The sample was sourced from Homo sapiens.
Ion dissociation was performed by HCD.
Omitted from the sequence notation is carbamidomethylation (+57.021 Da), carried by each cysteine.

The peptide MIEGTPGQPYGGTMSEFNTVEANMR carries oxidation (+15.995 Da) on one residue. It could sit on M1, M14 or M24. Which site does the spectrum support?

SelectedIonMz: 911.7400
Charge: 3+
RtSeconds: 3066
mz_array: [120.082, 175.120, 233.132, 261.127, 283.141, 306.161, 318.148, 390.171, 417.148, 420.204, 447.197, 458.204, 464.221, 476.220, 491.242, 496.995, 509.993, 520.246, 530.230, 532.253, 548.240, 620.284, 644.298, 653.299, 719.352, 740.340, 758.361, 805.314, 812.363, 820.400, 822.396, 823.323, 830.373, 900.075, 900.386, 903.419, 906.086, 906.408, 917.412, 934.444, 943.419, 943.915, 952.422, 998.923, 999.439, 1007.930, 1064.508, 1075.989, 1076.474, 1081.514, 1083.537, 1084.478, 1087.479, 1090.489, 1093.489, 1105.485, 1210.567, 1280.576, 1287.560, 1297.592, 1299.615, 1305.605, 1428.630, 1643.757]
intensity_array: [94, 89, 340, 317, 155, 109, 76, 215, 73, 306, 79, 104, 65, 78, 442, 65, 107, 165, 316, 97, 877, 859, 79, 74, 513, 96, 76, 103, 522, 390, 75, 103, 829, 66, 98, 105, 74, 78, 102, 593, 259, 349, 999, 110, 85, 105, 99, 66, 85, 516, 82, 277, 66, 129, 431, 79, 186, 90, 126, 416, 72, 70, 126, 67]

The modification must be on M1, not on M14, to fit b5 at 548.240, y17²⁺ at 952.422 and y20²⁺ at 1093.489. Putting the modification on M1 matches b5 at 548.240, y5 at 620.284 and y17²⁺ at 952.422; putting it on M24 does not. The peptide is M(+15.99)IEGTPGQPYGGTMSEFNTVEANMR; the site is M1.

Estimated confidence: very high
Interpreted peaks: 120.082 -> imm. F | 175.120 -> y1 | 233.132 -> a2 | 261.127 -> b2 | 283.141 -> internal-PGQ | 306.161 -> y2 | 318.148 -> internal-PYG | 390.171 -> b3 | 420.204 -> y3 | 447.197 -> b4 | 491.242 -> y4 | 520.246 -> a5 | 530.230 -> b5-H2O | 532.253 -> y9-H2O²⁺ | 548.240 -> b5 | 620.284 -> y5 | 719.352 -> y6 | 812.363 -> b8-H2O | 820.400 -> y7 | 830.373 -> b8 | 917.412 -> y8-NH3 | 934.444 -> y8 | 943.419 -> y17-H2O²⁺ | 943.915 -> y17-NH3²⁺ | 952.422 -> y17²⁺ | 1007.930 -> y18-NH3²⁺ | 1081.514 -> y9 | 1084.478 -> y20-H2O²⁺ | 1090.489 -> b10 | 1093.489 -> y20²⁺ | 1210.567 -> y10 | 1287.560 -> b13-H2O | 1297.592 -> y11 | 1428.630 -> y12